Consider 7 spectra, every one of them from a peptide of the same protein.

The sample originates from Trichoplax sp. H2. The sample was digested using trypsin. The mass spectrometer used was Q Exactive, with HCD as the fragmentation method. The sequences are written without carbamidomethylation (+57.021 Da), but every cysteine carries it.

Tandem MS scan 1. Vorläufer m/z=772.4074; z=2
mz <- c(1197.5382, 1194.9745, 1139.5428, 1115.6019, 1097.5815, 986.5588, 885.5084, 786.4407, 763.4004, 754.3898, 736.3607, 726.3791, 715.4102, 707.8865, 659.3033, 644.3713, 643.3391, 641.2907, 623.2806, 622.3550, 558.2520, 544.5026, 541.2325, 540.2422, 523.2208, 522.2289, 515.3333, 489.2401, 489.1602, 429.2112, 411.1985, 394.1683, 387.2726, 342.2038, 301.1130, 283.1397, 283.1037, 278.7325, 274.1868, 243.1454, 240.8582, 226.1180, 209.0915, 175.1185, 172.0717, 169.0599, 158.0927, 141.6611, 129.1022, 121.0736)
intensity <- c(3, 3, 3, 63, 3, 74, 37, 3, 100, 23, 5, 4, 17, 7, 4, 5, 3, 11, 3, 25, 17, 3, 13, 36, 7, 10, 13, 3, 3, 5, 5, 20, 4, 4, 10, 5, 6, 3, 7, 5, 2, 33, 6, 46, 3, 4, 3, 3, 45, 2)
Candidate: EGNKETIGAEQLVR
Posterior probability: 99%
Not ruled out: none close
Assignments: [(175.1185, "y(1) +R"), (274.1868, "y(2) +V"), (387.2726, "y(3) +L"), (515.3333, "y(4) +Q"), (644.3713, "y(5) +E"), (715.4102, "y(6) +A"), (885.5084, "y(8) +IG"), (986.5588, "y(9) +T"), (1115.6019, "y(10) +E"), (622.3550, "y(11)(2+) +K"), (707.8865, "y(13)(2+) +GN"), (301.1130, "b(3) +EGN"), (429.2112, "b(4) +K"), (558.2520, "b(5) +E"), (659.3033, "b(6) +T"), (158.0927, "y(1)-17"), (1097.5815, "y(10)-18"), (169.0599, "b(2)-18"), (283.1037, "b(3)-18"), (411.1985, "b(4)-18"), (540.2422, "b(5)-18"), (541.2325, "b(5)-17"), (641.2907, "b(6)-18"), (1139.5428, "b(11)-18"), (763.4004, "p-18(2+)"), (172.0717, "int(GN)"), (243.1454, "int(NK)")]

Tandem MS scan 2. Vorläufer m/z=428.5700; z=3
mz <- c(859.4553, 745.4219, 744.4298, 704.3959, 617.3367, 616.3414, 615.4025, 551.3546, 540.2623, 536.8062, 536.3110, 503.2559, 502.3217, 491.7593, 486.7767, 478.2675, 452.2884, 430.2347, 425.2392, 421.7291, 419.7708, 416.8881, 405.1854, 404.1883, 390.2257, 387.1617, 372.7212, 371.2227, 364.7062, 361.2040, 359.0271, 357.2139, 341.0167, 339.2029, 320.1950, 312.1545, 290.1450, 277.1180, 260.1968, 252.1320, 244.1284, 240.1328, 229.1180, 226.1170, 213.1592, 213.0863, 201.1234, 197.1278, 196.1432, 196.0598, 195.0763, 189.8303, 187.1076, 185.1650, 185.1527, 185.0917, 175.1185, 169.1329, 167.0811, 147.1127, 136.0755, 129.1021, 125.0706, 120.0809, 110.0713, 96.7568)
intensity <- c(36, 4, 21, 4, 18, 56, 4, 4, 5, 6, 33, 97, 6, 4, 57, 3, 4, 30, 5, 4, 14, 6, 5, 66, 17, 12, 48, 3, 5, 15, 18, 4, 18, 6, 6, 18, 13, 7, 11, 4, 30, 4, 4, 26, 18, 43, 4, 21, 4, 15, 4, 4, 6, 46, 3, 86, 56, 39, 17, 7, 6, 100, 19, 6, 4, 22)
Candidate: DPVLDKLVNDR
Posterior probability: 99%
Not ruled out: none close
Assignments: [(175.1185, "y(1) +R"), (290.1450, "y(2) +D"), (404.1883, "y(3) +N"), (503.2559, "y(4) +V"), (252.1320, "y(4)(2+)"), (616.3414, "y(5) +L"), (744.4298, "y(6) +K"), (372.7212, "y(6)(2+)"), (859.4553, "y(7) +D"), (430.2347, "y(7)(2+)"), (486.7767, "y(8)(2+) +L"), (536.3110, "y(9)(2+) +V"), (390.2257, "y(10)(3+) +P"), (213.0863, "b(2) +DP"), (312.1545, "b(3) +V"), (425.2392, "b(4) +L"), (540.2623, "b(5) +D"), (387.1617, "y(3)-17"), (478.2675, "y(8)-17(2+)"), (195.0763, "b(2)-18"), (185.0917, "a(2)"), (169.1329, "int(PV-28)"), (185.1650, "int(VL-28)"), (197.1278, "int(PV)"), (201.1234, "int(LD-28)"), (213.1592, "int(VL)"), (229.1180, "int(LD)"), (244.1284, "int(DK)"), (357.2139, "int(LDK)")]

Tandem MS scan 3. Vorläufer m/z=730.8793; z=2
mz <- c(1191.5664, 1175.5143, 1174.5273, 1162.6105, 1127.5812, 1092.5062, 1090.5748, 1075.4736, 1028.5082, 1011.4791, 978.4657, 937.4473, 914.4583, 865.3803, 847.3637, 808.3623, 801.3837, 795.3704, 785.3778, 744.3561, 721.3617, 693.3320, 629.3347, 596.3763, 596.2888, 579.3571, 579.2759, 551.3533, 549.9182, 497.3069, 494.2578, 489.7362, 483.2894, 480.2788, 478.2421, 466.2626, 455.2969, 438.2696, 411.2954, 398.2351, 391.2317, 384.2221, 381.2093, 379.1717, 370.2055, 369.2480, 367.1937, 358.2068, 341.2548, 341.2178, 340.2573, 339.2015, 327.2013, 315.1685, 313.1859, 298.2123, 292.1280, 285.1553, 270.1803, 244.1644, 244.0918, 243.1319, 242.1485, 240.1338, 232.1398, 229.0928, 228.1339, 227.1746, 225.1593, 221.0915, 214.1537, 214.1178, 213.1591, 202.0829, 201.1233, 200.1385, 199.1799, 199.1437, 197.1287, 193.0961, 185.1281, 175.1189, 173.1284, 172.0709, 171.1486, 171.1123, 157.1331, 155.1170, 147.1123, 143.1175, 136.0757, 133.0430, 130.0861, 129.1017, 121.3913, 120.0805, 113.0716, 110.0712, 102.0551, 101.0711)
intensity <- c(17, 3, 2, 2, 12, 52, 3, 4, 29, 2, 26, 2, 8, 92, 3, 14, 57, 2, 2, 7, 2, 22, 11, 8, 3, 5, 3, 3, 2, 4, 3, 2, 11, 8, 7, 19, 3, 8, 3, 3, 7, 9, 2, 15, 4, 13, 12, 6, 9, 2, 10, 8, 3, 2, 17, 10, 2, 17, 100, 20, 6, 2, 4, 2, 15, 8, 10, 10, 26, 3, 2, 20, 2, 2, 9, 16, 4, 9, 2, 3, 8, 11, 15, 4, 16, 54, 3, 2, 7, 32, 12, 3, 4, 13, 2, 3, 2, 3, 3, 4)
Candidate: GIVVNIGDNTVM(ox)GR
Posterior probability: 99%
Not ruled out: none close
Assignments: [(175.1189, "y(1) +R"), (232.1398, "y(2) +G"), (379.1717, "y(3) +M(ox)"), (478.2421, "y(4) +V"), (693.3320, "y(6) +NT"), (808.3623, "y(7) +D"), (865.3803, "y(8) +G"), (978.4657, "y(9) +I"), (489.7362, "y(9)(2+)"), (1092.5062, "y(10) +N"), (1191.5664, "y(11) +V"), (596.2888, "y(11)(2+)"), (171.1123, "b(2) +GI"), (270.1803, "b(3) +V"), (369.2480, "b(4) +V"), (483.2894, "b(5) +N"), (596.3763, "b(6) +I"), (629.3347, "y(6)-64"), (744.3561, "y(7)-64"), (801.3837, "y(8)-64"), (847.3637, "y(8)-18"), (1028.5082, "y(10)-64"), (1075.4736, "y(10)-17"), (1127.5812, "y(11)-64"), (466.2626, "b(5)-17"), (143.1175, "a(2)"), (341.2548, "a(4)"), (455.2969, "a(5)"), (171.1486, "int(VV-28)"), (173.1284, "int(TV-28)"), (199.1437, "int(VV)"), (200.1385, "int(NI-28)"), (201.1233, "int(TV)"), (213.1591, "int(IV)"), (214.1178, "int(VN)"), (228.1339, "int(NI)"), (285.1553, "int(NIG)"), (313.1859, "int(VVN)"), (327.2013, "int(VNI)"), (384.2221, "int(VNIG)")]

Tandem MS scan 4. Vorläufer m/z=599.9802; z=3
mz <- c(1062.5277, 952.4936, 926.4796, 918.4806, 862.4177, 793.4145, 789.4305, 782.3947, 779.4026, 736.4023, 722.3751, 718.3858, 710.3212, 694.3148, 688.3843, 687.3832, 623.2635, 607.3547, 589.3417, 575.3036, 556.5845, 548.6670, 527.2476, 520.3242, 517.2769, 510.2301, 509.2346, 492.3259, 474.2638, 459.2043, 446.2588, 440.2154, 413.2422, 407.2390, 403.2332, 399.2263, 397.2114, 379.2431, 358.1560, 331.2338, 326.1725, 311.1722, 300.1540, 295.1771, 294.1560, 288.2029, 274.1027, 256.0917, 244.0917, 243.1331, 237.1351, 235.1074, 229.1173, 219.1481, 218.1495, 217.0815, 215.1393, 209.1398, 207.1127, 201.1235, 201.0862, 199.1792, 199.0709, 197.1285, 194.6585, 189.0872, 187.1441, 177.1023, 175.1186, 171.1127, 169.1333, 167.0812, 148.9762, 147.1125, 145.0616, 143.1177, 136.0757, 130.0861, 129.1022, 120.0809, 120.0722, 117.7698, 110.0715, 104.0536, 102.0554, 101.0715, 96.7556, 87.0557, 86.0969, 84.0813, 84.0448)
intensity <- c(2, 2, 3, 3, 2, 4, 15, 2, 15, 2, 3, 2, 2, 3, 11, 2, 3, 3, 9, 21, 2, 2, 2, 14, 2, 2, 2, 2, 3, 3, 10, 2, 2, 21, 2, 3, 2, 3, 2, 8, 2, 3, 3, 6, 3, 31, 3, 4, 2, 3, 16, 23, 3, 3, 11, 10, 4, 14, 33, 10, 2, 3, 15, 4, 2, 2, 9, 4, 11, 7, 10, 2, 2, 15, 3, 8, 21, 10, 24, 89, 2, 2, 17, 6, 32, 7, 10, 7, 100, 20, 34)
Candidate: HVGIISEGSETIEDIAK
Posterior probability: 99%
Not ruled out: none close
Assignments: [(147.1125, "y(1) +K"), (218.1495, "y(2) +A"), (331.2338, "y(3) +I"), (446.2588, "y(4) +D"), (575.3036, "y(5) +E"), (688.3843, "y(6) +I"), (789.4305, "y(7) +T"), (918.4806, "y(8) +E"), (1062.5277, "y(10) +GS"), (237.1351, "b(2) +HV"), (294.1560, "b(3) +G"), (407.2390, "b(4) +I"), (520.3242, "b(5) +I"), (607.3547, "b(6) +S"), (736.4023, "b(7) +E"), (793.4145, "b(8) +G"), (397.2114, "b(8)(2+)"), (129.1022, "y(1)-18"), (130.0861, "y(1)-17"), (201.1235, "y(2)-17"), (589.3417, "b(6)-18"), (295.1771, "b(6)-18(2+)"), (718.3858, "b(7)-18"), (209.1398, "a(2)"), (379.2431, "a(4)"), (492.3259, "a(5)"), (256.0917, "int(SEG-18)"), (274.1027, "int(SEG)"), (300.1540, "int(DIA)"), (459.2043, "int(TIED)"), (84.0448, "immonium E-18"), (84.0813, "immonium K-17"), (86.0969, "immonium L/I"), (102.0554, "immonium E"), (110.0715, "immonium H")]

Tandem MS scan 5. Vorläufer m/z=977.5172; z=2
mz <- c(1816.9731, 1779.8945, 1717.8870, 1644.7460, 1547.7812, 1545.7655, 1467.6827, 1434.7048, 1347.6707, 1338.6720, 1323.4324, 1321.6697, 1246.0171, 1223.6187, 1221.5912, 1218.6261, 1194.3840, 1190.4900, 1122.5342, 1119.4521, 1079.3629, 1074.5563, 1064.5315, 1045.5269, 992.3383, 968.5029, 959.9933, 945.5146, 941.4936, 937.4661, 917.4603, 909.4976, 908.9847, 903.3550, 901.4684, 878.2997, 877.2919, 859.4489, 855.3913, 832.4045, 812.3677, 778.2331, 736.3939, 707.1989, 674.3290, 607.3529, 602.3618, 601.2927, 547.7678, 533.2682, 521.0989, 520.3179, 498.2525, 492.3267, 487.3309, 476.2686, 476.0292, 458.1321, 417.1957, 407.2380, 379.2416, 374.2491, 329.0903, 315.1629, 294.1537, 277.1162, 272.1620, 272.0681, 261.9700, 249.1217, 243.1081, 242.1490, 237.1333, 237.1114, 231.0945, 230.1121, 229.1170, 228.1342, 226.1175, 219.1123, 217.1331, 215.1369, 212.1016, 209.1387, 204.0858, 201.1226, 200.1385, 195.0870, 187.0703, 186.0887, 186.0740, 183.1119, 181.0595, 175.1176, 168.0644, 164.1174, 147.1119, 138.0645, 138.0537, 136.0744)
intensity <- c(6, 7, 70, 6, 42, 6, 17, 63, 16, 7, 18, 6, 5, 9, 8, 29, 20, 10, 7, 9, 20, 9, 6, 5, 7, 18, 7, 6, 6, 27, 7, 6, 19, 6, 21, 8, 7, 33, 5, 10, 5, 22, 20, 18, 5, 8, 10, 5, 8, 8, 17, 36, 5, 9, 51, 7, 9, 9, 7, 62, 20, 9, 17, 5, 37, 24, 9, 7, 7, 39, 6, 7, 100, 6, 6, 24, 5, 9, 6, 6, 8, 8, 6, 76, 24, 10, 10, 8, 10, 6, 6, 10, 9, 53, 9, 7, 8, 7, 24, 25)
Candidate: HVGIISEGSETIEDIAKR
Posterior probability: 99%
Not ruled out: none close
Assignments: [(175.1176, "y(1) +R"), (374.2491, "y(3) +AK"), (487.3309, "y(4) +I"), (602.3618, "y(5) +D"), (1218.6261, "y(11)"), (1347.6707, "y(12) +E"), (674.3290, "y(12)(2+)"), (1434.7048, "y(13) +S"), (1547.7812, "y(14) +I"), (1717.8870, "y(16) +GI"), (859.4489, "y(16)(2+)"), (1816.9731, "y(17) +V"), (908.9847, "y(17)(2+)"), (237.1333, "b(2) +HV"), (294.1537, "b(3) +G"), (407.2380, "b(4) +I"), (520.3179, "b(5) +I"), (607.3529, "b(6) +S"), (736.3939, "b(7) +E"), (1223.6187, "b(12)"), (1467.6827, "b(14) +ED"), (1779.8945, "b(17) +IAK"), (209.1387, "a(2)"), (379.2416, "a(4)"), (492.3267, "a(5)"), (968.5029, "p-18(2+)"), (183.1119, "int(IS-18)"), (187.0703, "int(EG)"), (200.1385, "int(AK)"), (201.1226, "int(IS)"), (215.1369, "int(TI)"), (229.1170, "int(DI)"), (231.0945, "int(ET)")]

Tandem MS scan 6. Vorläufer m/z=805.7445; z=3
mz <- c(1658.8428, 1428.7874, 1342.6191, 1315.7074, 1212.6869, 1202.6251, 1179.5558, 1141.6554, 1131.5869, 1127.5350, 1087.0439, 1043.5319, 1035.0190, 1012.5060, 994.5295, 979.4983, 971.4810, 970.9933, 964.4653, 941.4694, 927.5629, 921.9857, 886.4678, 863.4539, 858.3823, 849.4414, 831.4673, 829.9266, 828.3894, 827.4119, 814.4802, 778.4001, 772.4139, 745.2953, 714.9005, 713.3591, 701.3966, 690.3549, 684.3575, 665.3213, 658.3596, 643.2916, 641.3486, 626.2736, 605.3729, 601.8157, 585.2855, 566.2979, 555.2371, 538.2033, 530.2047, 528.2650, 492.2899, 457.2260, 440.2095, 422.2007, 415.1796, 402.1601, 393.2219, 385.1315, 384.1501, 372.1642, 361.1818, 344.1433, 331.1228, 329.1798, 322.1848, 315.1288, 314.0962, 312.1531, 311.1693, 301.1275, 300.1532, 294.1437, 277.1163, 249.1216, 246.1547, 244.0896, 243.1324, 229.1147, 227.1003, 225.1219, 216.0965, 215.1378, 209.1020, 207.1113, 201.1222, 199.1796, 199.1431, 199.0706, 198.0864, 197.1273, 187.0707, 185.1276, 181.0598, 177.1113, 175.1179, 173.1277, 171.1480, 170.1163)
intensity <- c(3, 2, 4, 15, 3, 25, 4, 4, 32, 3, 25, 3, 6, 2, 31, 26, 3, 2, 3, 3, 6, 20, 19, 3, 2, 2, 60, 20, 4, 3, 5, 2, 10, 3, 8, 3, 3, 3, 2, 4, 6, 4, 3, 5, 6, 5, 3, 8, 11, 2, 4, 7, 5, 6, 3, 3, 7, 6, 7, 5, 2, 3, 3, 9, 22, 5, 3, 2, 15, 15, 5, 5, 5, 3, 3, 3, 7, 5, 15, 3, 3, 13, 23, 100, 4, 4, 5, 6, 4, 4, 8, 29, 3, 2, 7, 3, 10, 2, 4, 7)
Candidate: EISQDALDDILAHYPEIVFAR
Posterior probability: 99%
Not ruled out: none close
Assignments: [(175.1179, "y(1) +R"), (246.1547, "y(2) +A"), (393.2219, "y(3) +F"), (492.2899, "y(4) +V"), (605.3729, "y(5) +I"), (831.4673, "y(7) +PE"), (994.5295, "y(8) +Y"), (1131.5869, "y(9) +H"), (566.2979, "y(9)(2+)"), (1202.6251, "y(10) +A"), (601.8157, "y(10)(2+)"), (1315.7074, "y(11) +L"), (658.3596, "y(11)(2+)"), (1428.7874, "y(12) +I"), (714.9005, "y(12)(2+)"), (772.4139, "y(13)(2+) +D"), (1658.8428, "y(14) +D"), (829.9266, "y(14)(2+)"), (886.4678, "y(15)(2+) +L"), (921.9857, "y(16)(2+) +A"), (979.4983, "y(17)(2+) +D"), (1043.5319, "y(18)(2+) +Q"), (1087.0439, "y(19)(2+) +S"), (243.1324, "b(2) +EI"), (970.9933, "y(17)-17(2+)"), (1035.0190, "y(18)-17(2+)"), (225.1219, "b(2)-18"), (312.1531, "b(3)-18"), (440.2095, "b(4)-18"), (555.2371, "b(5)-18"), (626.2736, "b(6)-18"), (215.1378, "a(2)"), (173.1277, "int(IS-28)"), (185.1276, "int(AL)"), (187.0707, "int(DA)"), (198.0864, "int(SQ-18)"), (201.1222, "int(IS)"), (209.1020, "int(AH)"), (216.0965, "int(SQ)"), (227.1003, "int(PE)"), (229.1147, "int(LD)"), (244.0896, "int(QD)"), (300.1532, "int(DAL)"), (301.1275, "int(HY)"), (311.1693, "int(ISQ-18)"), (315.1288, "int(QDA)"), (322.1848, "int(LAH)"), (329.1798, "int(ISQ)"), (331.1228, "int(SQD)"), (344.1433, "int(LDD)"), (372.1642, "int(AHY)"), (402.1601, "int(SQDA)"), (415.1796, "int(DALD)"), (457.2260, "int(LDDI)")]

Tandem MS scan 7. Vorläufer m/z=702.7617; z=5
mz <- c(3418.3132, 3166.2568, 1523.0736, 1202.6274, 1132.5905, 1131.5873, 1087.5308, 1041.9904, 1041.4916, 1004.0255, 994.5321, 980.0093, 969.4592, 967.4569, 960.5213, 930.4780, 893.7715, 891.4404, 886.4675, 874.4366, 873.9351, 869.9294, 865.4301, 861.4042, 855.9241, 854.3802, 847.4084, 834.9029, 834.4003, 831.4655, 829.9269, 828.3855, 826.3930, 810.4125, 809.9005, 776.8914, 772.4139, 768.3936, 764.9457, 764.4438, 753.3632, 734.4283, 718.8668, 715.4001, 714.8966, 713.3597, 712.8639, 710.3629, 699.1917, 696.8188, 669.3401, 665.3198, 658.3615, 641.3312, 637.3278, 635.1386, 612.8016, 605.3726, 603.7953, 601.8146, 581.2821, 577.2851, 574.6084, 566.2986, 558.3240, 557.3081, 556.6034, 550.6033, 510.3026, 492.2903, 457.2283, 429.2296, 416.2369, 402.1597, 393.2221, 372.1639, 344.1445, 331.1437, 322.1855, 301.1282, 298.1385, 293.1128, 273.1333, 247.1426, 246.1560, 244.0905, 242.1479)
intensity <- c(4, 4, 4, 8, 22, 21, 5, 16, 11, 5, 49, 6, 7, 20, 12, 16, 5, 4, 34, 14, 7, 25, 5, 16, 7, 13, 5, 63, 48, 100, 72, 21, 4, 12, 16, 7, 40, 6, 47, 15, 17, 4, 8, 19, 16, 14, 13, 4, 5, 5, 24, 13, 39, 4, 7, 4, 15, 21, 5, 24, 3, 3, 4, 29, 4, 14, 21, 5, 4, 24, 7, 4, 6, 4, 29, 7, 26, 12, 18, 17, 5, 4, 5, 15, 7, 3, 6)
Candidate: ACVIHGSELKEISQDALDDILAHYPEIVFAR
Posterior probability: 99%
Not ruled out: none close
Assignments: [(246.1560, "y(2) +AR"), (393.2221, "y(3) +F"), (492.2903, "y(4) +V"), (605.3726, "y(5) +I"), (831.4655, "y(7) +PE"), (416.2369, "y(7)(2+)"), (994.5321, "y(8) +Y"), (1131.5873, "y(9) +H"), (566.2986, "y(9)(2+)"), (1202.6274, "y(10) +A"), (601.8146, "y(10)(2+)"), (658.3615, "y(11)(2+) +L"), (714.8966, "y(12)(2+) +I"), (772.4139, "y(13)(2+) +D"), (829.9269, "y(14)(2+) +D"), (886.4675, "y(15)(2+) +L"), (331.1437, "b(3) +ACV"), (581.2821, "b(5) +IH"), (854.3802, "b(8) +GSE"), (967.4569, "b(9) +L"), (612.8016, "b(11)(2+) +KE"), (669.3401, "b(12)(2+) +I"), (712.8639, "b(13)(2+) +S"), (776.8914, "b(14)(2+) +Q"), (834.4003, "b(15)(2+) +D"), (556.6034, "b(15)(3+)"), (869.9294, "b(16)(2+) +A"), (1041.4916, "b(19)(2+) +LDD"), (893.7715, "b(24)(3+)"), (603.7953, "b(11)-18(2+)"), (861.4042, "b(16)-17(2+)"), (244.0905, "int(QD)"), (247.1426, "int(VF)"), (273.1333, "int(HY-28)"), (301.1282, "int(HY)"), (322.1855, "int(LAH)"), (344.1445, "int(LDD)"), (372.1639, "int(AHY)"), (402.1597, "int(SQDA)"), (457.2283, "int(LDDI)"), (713.3597, "b(13)(2+) iso1"), (715.4001, "y(12)(2+) iso1"), (834.9029, "b(15)(2+) iso1"), (1041.9904, "b(19)(2+) iso1"), (1132.5905, "y(9) iso1")]

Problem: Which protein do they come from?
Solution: Sodium/potassium-transporting ATPase subunit alpha (TRIADDRAFT_63163, B3RIH3, Trichoplax adhaerens).

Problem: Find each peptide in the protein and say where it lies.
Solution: EGNKETIGAEQLVR (143-156), GIVVNIGDNTVMGR (225-238), HVGIISEGSETIEDIAK (597-613), HVGIISEGSETIEDIAKR (597-614), ACVIHGSELKEISQDALDDILAHYPEIVFAR (629-659), EISQDALDDILAHYPEIVFAR (639-659), DPVLDKLVNDR (805-815).

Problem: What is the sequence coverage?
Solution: The protein has 991 residues and they cover 88 of them (9%).